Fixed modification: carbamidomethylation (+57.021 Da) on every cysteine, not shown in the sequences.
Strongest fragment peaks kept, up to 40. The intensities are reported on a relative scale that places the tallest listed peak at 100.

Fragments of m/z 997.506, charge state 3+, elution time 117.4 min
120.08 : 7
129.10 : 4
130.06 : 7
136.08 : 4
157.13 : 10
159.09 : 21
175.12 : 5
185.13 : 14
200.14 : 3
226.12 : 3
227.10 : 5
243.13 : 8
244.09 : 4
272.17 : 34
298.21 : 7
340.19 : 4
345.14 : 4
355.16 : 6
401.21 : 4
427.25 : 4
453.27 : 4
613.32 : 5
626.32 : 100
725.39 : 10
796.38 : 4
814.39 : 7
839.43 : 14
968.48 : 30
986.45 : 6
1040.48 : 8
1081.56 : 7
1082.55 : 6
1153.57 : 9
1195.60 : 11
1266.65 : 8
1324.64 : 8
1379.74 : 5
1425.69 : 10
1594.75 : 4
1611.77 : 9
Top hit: ALLEGESNPEILIWTENIENVPQEPR
Confidence in the match: 99%
Other possibilities: none found
Mods: none; Chemical formula: C132H208N34O45; Calculated mass: 2989.5033 Da; Protein: Synemin (Synm, Q70IV5); Position in protein: 313-338; Taxon: Mus musculus; Order not fixed by the main ion series: A1-L2, G5-E6, S7-N8, P9-E10, P22-Q23
Labelled peaks:
626.32  y5
272.17  y2
968.48  y8
159.09  imm(W)
185.13  b2
839.43  y7
1195.60  y10
1425.69  y12
157.13  a2
725.39  y6
1611.77  y13
1153.57  b11
1324.64  y11
1040.48  b10
243.13  int LE
1266.65  b12
814.39  b8
298.21  b3
1081.56  y9
355.16  int PQE
175.12  y1
613.32  b6
1379.74  b13
227.10  int PE
796.38  b8-H2O
345.14  int TEN
244.09  int EN
453.27  int PEIL
340.19  int PEI
401.21  y3
1594.75  y13-NH3
427.25  b4
226.12  int PQ

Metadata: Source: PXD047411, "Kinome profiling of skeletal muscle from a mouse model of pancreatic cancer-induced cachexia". The sample originates from Mus musculus. Experimental condition: strain: C57BL/6J; material: quadriceps muscle; extract: multiplexed kinase inhibitor bead enrichment. Proteolysis: trypsin. MS instrument: Q Exactive HF | fragmentation: HCD.